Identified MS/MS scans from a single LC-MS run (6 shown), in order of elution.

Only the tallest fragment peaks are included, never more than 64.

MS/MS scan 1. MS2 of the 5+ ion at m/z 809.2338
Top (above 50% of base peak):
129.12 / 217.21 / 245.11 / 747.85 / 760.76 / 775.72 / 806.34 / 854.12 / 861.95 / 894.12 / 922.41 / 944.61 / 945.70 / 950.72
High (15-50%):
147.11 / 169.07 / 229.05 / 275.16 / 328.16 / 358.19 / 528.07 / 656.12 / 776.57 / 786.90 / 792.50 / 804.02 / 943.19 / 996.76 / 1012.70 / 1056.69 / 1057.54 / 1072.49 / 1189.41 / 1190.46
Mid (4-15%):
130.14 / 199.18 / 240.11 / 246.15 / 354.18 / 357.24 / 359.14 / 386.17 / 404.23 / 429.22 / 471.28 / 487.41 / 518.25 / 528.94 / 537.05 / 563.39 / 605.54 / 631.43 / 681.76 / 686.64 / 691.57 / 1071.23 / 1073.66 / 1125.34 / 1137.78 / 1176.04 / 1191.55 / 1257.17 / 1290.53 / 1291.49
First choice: LMLLEKDVNPGAKEETPGQRPVVTETHQLAELNEKK [secure]
Labelled peaks: 147.11 (y1+), 275.16 (y2+), 404.23 (y3+), 518.25 (y4+), 631.43 (y5+), 944.61 (y8+), 1072.49 (y9+), 537.05 (y9++), 605.54 (y10++), 656.12 (y11++), 1137.78 (y20++), 792.50 (y21+++), 245.11 (b2+), 358.19 (b3+), 471.28 (b4+), 1056.69 (b9+), 1071.23 (b29+++), 129.12 (y1-H2O+), 386.17 (y3-H2O+), 217.21 (a2+), 359.14 (b3+ isotope), 1057.54 (b9+ isotope), 1073.66 (y9+ isotope)

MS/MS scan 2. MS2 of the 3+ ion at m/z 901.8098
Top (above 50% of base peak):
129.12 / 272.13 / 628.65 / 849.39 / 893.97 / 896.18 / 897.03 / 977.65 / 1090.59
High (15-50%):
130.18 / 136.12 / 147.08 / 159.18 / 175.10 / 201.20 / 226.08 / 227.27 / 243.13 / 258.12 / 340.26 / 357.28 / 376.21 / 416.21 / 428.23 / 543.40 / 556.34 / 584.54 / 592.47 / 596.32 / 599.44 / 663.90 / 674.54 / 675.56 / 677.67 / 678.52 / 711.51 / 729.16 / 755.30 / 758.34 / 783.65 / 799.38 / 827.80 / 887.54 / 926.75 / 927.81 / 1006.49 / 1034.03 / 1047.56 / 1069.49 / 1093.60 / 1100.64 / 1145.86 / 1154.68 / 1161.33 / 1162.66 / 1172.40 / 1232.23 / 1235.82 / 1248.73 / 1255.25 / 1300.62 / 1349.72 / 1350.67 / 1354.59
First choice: TRVAQKELEEAVTSALQQETEKSK [secure]
Labelled peaks: 147.08 (y1+), 592.47 (y5+), 849.39 (y7+), 977.65 (y8+), 1090.59 (y9+), 1248.73 (y11+), 1349.72 (y12+), 675.56 (y12++), 258.12 (b2+), 357.28 (b3+), 428.23 (b4+), 556.34 (b5+), 926.75 (b8+), 628.65 (b11++), 1354.59 (b12+), 927.81 (b17++), 1235.82 (b22++), 129.12 (y1-H2O+), 340.26 (b3-NH3+), 1162.66 (b21-H2O++), 896.18 (prec-H2O+++), 1350.67 (y12+ isotope)

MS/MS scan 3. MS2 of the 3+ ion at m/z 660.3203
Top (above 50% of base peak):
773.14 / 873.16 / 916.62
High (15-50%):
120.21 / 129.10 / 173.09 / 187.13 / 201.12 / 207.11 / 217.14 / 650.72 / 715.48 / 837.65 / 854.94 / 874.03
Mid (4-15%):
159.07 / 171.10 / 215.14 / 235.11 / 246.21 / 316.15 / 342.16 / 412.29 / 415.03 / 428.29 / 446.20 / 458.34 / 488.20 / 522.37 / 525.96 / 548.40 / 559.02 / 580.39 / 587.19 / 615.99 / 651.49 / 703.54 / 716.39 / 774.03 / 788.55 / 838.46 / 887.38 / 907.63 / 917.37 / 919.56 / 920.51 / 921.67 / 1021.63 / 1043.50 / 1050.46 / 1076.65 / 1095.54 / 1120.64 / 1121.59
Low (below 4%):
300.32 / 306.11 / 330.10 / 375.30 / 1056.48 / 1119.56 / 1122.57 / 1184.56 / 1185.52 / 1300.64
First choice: FSAEDEALSNIAREAEAR [secure]
Labelled peaks: 246.21 (y2+), 375.30 (y3+), 446.20 (y4+), 458.34 (y8++), 559.02 (y10++), 1300.64 (y12+), 650.72 (y12++), 715.48 (y13++), 773.14 (y14++), 837.65 (y15++), 873.16 (y16++), 916.62 (y17++), 235.11 (b2+), 306.11 (b3+), 907.63 (y17-H2O++), 217.14 (b2-H2O+), 580.39 (b11-H2O++), 207.11 (a2+), 120.21 (imm(F))

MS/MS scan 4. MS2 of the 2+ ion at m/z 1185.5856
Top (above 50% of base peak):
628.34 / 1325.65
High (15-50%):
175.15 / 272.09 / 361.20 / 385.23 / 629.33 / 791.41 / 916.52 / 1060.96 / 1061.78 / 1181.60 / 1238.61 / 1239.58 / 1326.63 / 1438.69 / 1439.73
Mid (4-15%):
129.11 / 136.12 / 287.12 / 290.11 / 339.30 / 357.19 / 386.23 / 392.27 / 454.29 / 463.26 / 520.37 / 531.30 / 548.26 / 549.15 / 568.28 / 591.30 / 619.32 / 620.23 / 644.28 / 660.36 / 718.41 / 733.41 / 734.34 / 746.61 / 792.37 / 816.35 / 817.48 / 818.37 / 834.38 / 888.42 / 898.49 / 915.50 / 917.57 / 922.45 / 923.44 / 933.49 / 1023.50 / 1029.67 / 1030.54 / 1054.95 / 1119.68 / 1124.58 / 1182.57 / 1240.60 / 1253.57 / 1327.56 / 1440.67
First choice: K(me)DLYANNVLSGGTTMYPGIADR [probable]
Labelled peaks: 175.15 (y1+), 290.11 (y2+), 361.20 (y3+), 531.30 (y5+), 628.34 (y6+), 791.41 (y7+), 922.45 (y8+), 1023.50 (y9+), 1124.58 (y10+), 1181.60 (y11+), 591.30 (y11++), 1238.61 (y12+), 1325.65 (y13+), 1438.69 (y14+), 272.09 (y2-H2O+), 817.48 (y16-H2O++), 816.35 (b7-NH3+), 915.50 (b8-NH3+), 136.12 (imm(Y)), 629.33 (y6+ isotope), 792.37 (y7+ isotope), 923.44 (y8+ isotope), 1182.57 (y11+ isotope), 1239.58 (y12+ isotope), 1326.63 (y13+ isotope), 1439.73 (y14+ isotope)

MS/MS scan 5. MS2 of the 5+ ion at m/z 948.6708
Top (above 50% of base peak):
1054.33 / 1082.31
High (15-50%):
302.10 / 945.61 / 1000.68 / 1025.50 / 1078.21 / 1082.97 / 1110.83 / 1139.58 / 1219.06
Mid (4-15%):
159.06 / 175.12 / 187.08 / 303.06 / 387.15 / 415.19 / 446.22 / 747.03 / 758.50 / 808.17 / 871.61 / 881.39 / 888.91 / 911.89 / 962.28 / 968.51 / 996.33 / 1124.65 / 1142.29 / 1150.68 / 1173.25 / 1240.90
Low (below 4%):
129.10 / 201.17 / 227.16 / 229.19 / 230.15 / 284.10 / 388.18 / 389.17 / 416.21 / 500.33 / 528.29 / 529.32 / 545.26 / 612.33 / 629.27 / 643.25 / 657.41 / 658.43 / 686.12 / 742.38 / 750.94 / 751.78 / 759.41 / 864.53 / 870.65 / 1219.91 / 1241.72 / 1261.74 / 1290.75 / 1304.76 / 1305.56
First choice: DADLLDVESKHFEDLEFQQLEHESRLDEEKENLTQQLLR [secure]
Labelled peaks: 175.12 (y1+), 201.17 (y3++), 657.41 (y5+), 758.50 (y6+), 871.61 (y7+), 1240.90 (y20++), 1304.76 (y21++), 962.28 (y23+++), 1173.25 (y28+++), 1219.06 (y29+++), 187.08 (b2+), 302.10 (b3+), 415.19 (b4+), 528.29 (b5+), 643.25 (b6+), 742.38 (b7+), 612.33 (b11++), 968.51 (y8-NH3+), 284.10 (b3-H2O+), 159.06 (a2+), 387.15 (a4+), 416.21 (b4+ isotope), 759.41 (y6+ isotope)

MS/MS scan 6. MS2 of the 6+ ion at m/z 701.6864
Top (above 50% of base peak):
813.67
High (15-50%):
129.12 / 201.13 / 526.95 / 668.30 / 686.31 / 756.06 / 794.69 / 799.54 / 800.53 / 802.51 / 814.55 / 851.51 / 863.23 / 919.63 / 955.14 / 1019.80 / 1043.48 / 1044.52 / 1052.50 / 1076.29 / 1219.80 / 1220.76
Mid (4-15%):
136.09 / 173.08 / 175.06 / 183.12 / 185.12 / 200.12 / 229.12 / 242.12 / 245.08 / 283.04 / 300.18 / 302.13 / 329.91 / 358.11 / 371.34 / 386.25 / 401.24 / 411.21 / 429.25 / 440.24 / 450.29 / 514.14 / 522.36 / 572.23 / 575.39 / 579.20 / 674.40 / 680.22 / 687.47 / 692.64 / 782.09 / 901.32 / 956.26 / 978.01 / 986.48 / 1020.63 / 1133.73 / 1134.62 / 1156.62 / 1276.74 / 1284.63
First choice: EARESLLEDIQANNALGDEVEAIVKDVCKPNEFDKFR [secure]
Labelled peaks: 175.06 (y1+), 450.29 (y3+), 283.04 (y4++), 1052.50 (y8+), 526.95 (y8++), 863.23 (y14++), 919.63 (y15++), 955.14 (y16++), 1019.80 (y17++), 1133.73 (y19++), 756.06 (y19+++), 794.69 (y20+++), 1219.80 (y21++), 851.51 (y22+++), 201.13 (b2+), 686.31 (b6+), 799.54 (b7+), 1043.48 (b9+), 522.36 (b9++), 1156.62 (b10+), 1284.63 (b11+), 183.12 (b2-H2O+), 668.30 (b6-H2O+), 173.08 (a2+), 813.67 (y21+++ or y13++), 687.47 (b6+ isotope), 1044.52 (b9+ isotope)

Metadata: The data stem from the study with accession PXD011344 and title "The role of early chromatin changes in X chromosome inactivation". The sample was sourced from Mus musculus. The study examines the order of chromatin and transcription changes during X chromosome loss of activity, induced by doxycycline-driven Xist expression in female mouse embryonic stem cells. To find HDAC3 interaction partners, anti-FLAG immunoprecipitations from endogenously 3xFLAG-tagged HDAC3 cells were compared with untagged parental cells by label-free mass spectrometry, in five replicates each. Experimental condition: strain: TX1072 female embryonic stem cell line or derived clone; material: embryonic stem cell nuclear extract; extract: anti-FLAG immunoprecipitation, on-bead digest. Proteins were cut into peptides with trypsin. Fragmentation was carried out by HCD, with Orbitrap Fusion as the instrument. Expect fragment mass errors of up to 0.5 m/z.